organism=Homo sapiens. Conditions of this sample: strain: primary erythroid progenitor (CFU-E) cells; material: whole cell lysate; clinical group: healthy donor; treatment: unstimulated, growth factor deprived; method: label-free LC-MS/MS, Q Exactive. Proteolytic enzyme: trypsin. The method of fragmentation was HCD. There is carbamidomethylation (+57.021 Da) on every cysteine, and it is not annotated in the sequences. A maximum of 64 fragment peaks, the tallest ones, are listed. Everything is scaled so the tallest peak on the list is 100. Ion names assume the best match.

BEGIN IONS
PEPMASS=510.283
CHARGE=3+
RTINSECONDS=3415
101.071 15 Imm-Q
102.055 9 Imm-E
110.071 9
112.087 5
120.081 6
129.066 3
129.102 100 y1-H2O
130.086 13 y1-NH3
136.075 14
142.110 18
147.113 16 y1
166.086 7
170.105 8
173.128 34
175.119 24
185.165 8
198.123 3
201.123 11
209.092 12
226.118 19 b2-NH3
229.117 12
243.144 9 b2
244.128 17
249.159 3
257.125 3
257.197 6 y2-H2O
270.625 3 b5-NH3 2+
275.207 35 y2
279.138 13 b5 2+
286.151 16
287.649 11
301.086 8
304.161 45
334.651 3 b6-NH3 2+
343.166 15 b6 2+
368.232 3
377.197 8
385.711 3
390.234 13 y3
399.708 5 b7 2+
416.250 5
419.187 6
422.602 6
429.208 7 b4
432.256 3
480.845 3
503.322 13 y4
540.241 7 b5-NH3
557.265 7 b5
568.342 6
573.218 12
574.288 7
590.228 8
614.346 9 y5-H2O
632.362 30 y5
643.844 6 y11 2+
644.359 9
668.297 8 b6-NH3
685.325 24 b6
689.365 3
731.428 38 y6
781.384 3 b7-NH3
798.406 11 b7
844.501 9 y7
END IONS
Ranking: {"NKADQQLVEIDKK": "99%"}
Modified residues: none
Formula: C65H113N19O23
Share of listed intensity explained: 55%
Taxon: Homo sapiens
Observed mass: 1527.827 Da
Order not shown by the fragments: N1-K2, A3-D4